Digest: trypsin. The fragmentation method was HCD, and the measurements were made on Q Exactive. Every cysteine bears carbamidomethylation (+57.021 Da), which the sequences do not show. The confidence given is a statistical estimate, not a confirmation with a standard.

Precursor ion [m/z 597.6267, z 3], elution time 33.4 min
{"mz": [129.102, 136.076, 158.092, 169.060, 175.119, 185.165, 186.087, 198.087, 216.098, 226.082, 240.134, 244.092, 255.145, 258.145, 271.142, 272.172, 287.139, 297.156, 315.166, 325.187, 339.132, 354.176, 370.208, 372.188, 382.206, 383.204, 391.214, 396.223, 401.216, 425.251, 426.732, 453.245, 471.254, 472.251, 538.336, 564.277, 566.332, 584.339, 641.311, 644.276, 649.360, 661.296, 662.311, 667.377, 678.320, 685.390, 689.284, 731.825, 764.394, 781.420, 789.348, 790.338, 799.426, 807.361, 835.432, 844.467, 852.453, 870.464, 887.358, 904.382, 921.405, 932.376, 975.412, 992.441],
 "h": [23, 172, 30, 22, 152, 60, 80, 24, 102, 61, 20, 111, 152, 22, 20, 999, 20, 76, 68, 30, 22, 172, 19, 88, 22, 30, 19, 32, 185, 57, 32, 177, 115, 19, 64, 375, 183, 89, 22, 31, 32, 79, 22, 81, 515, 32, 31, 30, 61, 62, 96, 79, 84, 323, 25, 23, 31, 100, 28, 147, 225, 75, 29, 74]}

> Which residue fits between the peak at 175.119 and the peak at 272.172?
The separation is 97.053, consistent with proline (P) at residue mass 97.053.

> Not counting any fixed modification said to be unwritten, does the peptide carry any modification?
Yes: a diglycine remnant of ubiquitin on K2.

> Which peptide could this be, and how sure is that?
EK(gg)VITNANENYEPR [firm, 99%]

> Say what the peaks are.
y1+ +R	175.119
y2+ +P	272.172
y3+ +E	401.216
y4+ +Y	564.277
y5+ +N	678.320
y6+ +E	807.361
y7+ +N	921.405
y8+ +A	992.441
b2+ +EK(gg)	372.188
b3+ +V	471.254
b4+ +I	584.339
b5+ +T	685.390
b6+ +N	799.426
b7+ +A	870.464
y1-NH3+	158.092
y2-NH3+	255.145
y3-H2O+	383.204
y5-NH3+	661.296
y6-H2O+	789.348
y6-NH3+	790.338
y7-NH3+	904.382
y8-NH3+	975.412
b2-H2O+	354.176
b3-H2O+	453.245
b4-H2O+	566.332
b5-H2O+	667.377
b6-H2O+	781.420
b6-H2O++	391.214
b7-H2O+	852.453
b7-H2O++	426.732
int(NA)	186.087
int(TN-H2O)	198.087
int(TN)	216.098
int(NE-H2O)	226.082
int(NE)	244.092
imm(Y)	136.076